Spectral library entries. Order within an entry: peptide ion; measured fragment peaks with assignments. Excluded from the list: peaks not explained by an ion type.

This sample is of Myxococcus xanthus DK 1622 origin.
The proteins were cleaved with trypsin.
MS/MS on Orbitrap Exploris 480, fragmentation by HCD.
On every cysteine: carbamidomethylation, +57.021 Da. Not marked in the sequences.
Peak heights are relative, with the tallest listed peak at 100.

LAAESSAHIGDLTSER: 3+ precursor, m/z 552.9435
256.165 5 b3
322.186 2 internal-AHI
383.167 3 internal-SSAH
391.197 3 y3
492.242 3 y4
514.261 16 y9^2
549.779 5 y10^2
593.297 6 y11^2
605.324 10 y5
627.806 2 y12-18^2
628.305 2 y12-18^2 13C
636.812 29 y12^2
668.328 2 b14-18^2
701.334 20 y13^2
720.348 3 y6
727.845 5 y14-18^2
736.852 100 y14^2
767.363 3 b8
772.371 57 y15^2
777.373 42 y7
890.456 22 y8
1027.513 12 y9
1098.550 4 y10
1185.584 2 y11
1272.626 2 y12
Match confidence: confident

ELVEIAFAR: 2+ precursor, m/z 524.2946
324.192 16 b3-18
342.203 9 b3
393.226 15 y3
464.265 59 y4
577.346 54 y5
706.387 100 y6
805.443 95 y7
Match confidence: confident

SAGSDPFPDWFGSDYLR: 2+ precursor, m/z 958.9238
260.088 4 internal-GSD
285.121 3 b4-18
303.131 4 b4
331.124 4 internal-AGSD
357.144 3 internal-GSDP
360.159 4 internal-DPF
400.146 17 b5-18
418.156 17 b5
451.268 9 y3
457.210 3 internal-DPFP
497.201 2 b6-18
515.213 2 b6
566.298 2 y4
628.292 17 y10^2
634.290 4 a7
644.268 10 b7-18
653.334 4 y5
662.280 23 b7
701.834 5 y11^2
702.332 5 y11^2 13C
710.346 25 y6
750.353 19 y12^2
750.854 19 y12^2 13C
807.866 4 y13^2
857.418 20 y7
1043.495 20 y8
1060.451 2 b10
1158.531 8 y9
1255.576 100 y10
1402.652 8 y11
1499.699 40 y12
1500.700 41 y12 13C
Match confidence: confident

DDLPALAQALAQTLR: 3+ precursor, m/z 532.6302
282.182 26 internal-LPA
517.312 40 y4
552.316 19 internal-PALAQA
588.347 100 y5
626.877 18 y12^2
701.432 35 y6
772.473 56 y7
900.529 37 y8
971.574 20 y9
Match confidence: confident

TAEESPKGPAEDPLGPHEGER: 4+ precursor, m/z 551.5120
259.093 5 internal-EE
302.134 7 b3
314.147 6 y5^2
361.184 6 y3
362.672 15 y6^2
391.184 24 y7^2
447.726 6 y8^2
490.227 8 y4
496.252 100 y9^2
530.262 5 y15^3
547.011 5 precursor-18^4
553.768 6 y10^2
562.613 21 y16^3
591.624 18 y17^3
634.640 20 y18^3
653.811 5 y12^2
654.308 5 y12^2 13C
677.654 53 y19^3
701.333 20 y20^3
724.338 17 y6
730.844 17 y14^2
781.361 37 y7
843.417 6 y16^2
991.491 10 y9
Match confidence: confident